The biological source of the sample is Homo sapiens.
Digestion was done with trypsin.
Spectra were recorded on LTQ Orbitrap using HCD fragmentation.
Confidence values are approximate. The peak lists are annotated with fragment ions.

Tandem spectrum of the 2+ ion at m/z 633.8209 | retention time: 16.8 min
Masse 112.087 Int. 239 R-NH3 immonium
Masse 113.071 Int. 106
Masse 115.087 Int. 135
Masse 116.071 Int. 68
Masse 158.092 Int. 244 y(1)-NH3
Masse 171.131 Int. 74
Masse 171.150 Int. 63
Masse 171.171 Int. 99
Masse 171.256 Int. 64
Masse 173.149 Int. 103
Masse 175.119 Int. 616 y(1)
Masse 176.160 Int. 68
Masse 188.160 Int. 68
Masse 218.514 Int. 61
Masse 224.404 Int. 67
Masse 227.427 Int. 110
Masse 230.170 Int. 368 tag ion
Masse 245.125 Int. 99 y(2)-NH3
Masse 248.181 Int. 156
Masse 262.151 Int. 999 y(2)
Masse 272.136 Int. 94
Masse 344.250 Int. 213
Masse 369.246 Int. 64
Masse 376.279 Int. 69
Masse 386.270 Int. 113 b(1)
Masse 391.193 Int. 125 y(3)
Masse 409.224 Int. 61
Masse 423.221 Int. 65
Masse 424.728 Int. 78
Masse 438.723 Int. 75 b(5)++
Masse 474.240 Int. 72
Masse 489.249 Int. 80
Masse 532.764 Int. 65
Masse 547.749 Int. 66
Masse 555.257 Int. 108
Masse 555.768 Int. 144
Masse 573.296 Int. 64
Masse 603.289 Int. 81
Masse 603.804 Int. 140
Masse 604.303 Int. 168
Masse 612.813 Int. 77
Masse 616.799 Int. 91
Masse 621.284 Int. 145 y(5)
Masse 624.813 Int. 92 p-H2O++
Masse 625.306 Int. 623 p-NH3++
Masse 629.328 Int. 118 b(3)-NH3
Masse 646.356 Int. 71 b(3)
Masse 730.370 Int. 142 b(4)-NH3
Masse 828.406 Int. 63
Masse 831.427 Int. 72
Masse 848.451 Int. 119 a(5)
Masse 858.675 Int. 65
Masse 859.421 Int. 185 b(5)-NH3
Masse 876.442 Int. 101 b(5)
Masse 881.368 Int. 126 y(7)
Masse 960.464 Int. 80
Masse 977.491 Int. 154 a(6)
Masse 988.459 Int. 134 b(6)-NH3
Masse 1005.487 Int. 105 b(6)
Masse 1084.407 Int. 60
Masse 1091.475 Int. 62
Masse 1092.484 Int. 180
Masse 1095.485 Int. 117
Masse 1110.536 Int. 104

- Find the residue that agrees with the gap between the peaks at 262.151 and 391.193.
  Delta = 129.042; match: glutamate (E) (residue mass 129.043).

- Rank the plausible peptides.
  [+229.1629]-RMETEESR - near certain

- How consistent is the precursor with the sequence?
  Theoretical m/z 633.8191; mass error +2.8 ppm.